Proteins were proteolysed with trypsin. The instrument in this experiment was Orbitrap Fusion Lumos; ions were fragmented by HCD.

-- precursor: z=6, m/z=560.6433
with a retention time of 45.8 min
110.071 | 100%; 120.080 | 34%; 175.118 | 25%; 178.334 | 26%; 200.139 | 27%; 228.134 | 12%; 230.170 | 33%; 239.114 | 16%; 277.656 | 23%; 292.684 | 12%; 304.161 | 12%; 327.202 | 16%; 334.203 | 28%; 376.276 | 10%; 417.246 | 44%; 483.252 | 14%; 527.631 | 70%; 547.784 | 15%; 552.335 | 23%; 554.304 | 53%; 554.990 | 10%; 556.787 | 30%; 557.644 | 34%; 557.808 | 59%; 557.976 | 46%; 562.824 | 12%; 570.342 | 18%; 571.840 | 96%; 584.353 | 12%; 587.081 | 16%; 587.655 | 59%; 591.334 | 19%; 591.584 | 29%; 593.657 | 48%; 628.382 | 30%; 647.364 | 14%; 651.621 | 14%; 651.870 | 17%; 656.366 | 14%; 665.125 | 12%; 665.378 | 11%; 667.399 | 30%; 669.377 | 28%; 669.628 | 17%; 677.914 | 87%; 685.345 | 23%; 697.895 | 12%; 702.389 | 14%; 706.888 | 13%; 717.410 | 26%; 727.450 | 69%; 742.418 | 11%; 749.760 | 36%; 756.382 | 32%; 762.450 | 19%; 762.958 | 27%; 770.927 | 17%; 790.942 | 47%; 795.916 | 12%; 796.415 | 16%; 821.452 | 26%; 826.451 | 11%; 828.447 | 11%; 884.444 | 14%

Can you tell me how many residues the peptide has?
24 amino acid residues.

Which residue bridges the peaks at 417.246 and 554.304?
The observed gap, 137.058, agrees with the residue mass of histidine (H), 137.059.

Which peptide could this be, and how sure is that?
- HTQIRPTMFPPK[+229.1629]DPEK[+229.1629]LQAMHLER [confident, 99%]

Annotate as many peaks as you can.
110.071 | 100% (immonium H); 120.080 | 34% (immonium F); 175.118 | 25% (y1); 178.334 | 26% (?); 200.139 | 27% (?); 228.134 | 12% (?); 230.170 | 33% (cleaved tag); 239.114 | 16% (b2); 277.656 | 23% (y4++); 292.684 | 12% (?); 304.161 | 12% (y2); 327.202 | 16% (?); 334.203 | 28% (?); 376.276 | 10% (?); 417.246 | 44% (y3); 483.252 | 14% (b8++); 527.631 | 70% (y11+++); 547.784 | 15% (b9-H2O++); 552.335 | 23% (?); 554.304 | 53% (y4); 554.990 | 10% (?); 556.787 | 30% (b9++); 557.644 | 34% (p-H2O^6); 557.808 | 59% (p-NH3^6); 557.976 | 46% (p-NH3^6 iso1); 562.824 | 12% (?); 570.342 | 18% (int PK[+229.1629]D); 571.840 | 96% (?); 584.353 | 12% (?); 587.081 | 16% (?); 587.655 | 59% (?); 591.334 | 19% (?); 591.584 | 29% (?); 593.657 | 48% (b13+++); 628.382 | 30% (?); 647.364 | 14% (?); 651.621 | 14% (?); 651.870 | 17% (?); 656.366 | 14% (?); 665.125 | 12% (?); 665.378 | 11% (?); 667.399 | 30% (int PPK[+229.1629]D); 669.377 | 28% (y9-NH3++); 669.628 | 17% (?); 677.914 | 87% (?); 685.345 | 23% (y5); 697.895 | 12% (?); 702.389 | 14% (?); 706.888 | 13% (?); 717.410 | 26% (y14+++); 727.450 | 69% (?); 742.418 | 11% (y10++); 749.760 | 36% (y15+++); 756.382 | 32% (y6); 762.450 | 19% (?); 762.958 | 27% (?); 770.927 | 17% (?); 790.942 | 47% (y11++); 795.916 | 12% (?); 796.415 | 16% (?); 821.452 | 26% (?); 826.451 | 11% (?); 828.447 | 11% (?); 884.444 | 14% (y7)

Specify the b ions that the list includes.
b2, b8, b9 and b13.

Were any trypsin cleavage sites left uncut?
2, on the C-terminal side of K12 and K16.

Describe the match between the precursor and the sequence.
Calculation gives m/z 560.6441, hence an error of -1.4 ppm.

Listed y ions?
y1, y2, y3, y4, y5, y6, y7, y10, y11, y14 and y15.